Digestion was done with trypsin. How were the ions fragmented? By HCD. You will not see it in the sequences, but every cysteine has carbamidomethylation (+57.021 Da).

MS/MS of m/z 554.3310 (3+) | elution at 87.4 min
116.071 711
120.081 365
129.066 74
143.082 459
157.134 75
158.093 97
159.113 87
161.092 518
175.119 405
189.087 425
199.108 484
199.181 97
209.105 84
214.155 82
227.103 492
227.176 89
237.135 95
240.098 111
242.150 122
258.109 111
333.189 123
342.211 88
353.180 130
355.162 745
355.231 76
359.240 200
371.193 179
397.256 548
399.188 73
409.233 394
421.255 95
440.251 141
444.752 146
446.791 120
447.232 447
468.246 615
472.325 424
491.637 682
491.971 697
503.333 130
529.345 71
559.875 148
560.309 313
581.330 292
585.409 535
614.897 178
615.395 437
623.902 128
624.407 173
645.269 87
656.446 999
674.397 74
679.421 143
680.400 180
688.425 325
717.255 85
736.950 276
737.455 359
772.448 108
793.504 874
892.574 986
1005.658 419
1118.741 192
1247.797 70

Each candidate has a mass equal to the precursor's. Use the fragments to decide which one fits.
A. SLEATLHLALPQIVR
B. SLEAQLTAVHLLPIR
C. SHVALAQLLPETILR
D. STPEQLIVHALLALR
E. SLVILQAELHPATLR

STPEQLIVHALLALR, listed as D.

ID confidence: 99%
Peak annotations:
* 158.093 = y(1)-NH3
* 161.092 = a(2)
* 175.119 = y(1)
* 189.087 = b(2)
* 199.108 = TP internal
* 199.181 = LI-CO internal
* 209.105 = HA internal
* 214.155 = QL-CO internal
* 227.103 = PE internal
* 227.176 = LI internal
* 237.135 = VH internal
* 240.098 = EQ-H2O internal
* 242.150 = QL internal
* 258.109 = EQ internal
* 342.211 = y(3)-NH3
* 353.180 = EQL-H2O internal
* 355.162 = PEQ internal
* 359.240 = y(3)
* 371.193 = EQL internal
* 397.256 = y(7)(2+)
* 421.255 = IVHA internal
* 446.791 = y(8)(2+)
* 468.246 = PEQL internal
* 472.325 = y(4)
* 491.637 = y(13)(3+)
* 491.971 = y(13)(3+) iso1
* 503.333 = y(9)(2+)
* 559.875 = y(10)(2+)
* 581.330 = PEQLI internal
* 585.409 = y(5)
* 615.395 = y(11)-NH3(2+)
* 623.902 = y(11)(2+)
* 624.407 = y(11)(2+) iso1
* 656.446 = y(6)
* 679.421 = y(12)-H2O(2+)
* 680.400 = PEQLIV internal
* 688.425 = y(12)(2+)
* 736.950 = y(13)(2+)
* 737.455 = y(13)(2+) iso1
* 793.504 = y(7)
* 892.574 = y(8)
* 1005.658 = y(9)
* 1118.741 = y(10)